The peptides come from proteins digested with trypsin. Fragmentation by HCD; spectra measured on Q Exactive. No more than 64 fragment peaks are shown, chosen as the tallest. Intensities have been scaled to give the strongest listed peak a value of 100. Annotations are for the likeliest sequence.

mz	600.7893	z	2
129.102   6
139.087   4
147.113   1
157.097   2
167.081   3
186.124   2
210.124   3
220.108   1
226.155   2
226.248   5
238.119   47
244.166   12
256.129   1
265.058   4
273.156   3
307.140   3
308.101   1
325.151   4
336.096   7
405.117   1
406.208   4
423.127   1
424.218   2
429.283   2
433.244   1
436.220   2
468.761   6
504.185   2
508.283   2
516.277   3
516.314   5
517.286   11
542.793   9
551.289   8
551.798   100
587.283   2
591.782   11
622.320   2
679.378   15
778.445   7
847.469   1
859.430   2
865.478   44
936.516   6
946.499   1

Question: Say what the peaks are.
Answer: 147.113 y1+ | 244.166 y2+ | 429.283 y4+ | 516.314 y5+ | 679.378 y6+ | 778.445 y7+ | 865.478 y8+ | 433.244 y8++ | 936.516 y9+ | 468.761 y9++ | 517.286 y10++ | 265.058 b2+ | 336.096 b3+ | 423.127 b4+ | 129.102 y1-H2O+ | 226.155 y2-H2O+ | 847.469 y8-H2O+ | 508.283 y10-H2O++ | 167.081 b2-H3PO4+ | 238.119 b3-H3PO4+ | 325.151 b4-H3PO4+ | 405.117 b4-H2O+ | 424.218 b5-H3PO4+ | 504.185 b5-H2O+ | 587.283 b6-H3PO4+ | 859.430 b9-H3PO4+ | 308.101 a3+ | 551.798 precursor-H3PO4++ | 591.782 precursor-H2O++ | 186.124 internal GK | 256.129 internal PAS | 273.156 internal SGK | 436.220 internal YSGK

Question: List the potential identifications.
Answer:
1. S(ph)PASVYSGKPK, probability 99%

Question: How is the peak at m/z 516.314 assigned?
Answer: The peak at m/z 516.314 comes from y5+, that is, the last 5 residues (SGKPK), charge 1+.

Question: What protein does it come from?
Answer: MACPF domain-containing protein NSL1 (NSL1, Q9SGN6), residues 228 to 238.

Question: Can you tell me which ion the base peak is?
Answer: m/z 551.798 = precursor-H3PO4++; the whole peptide after loss of phosphoric acid.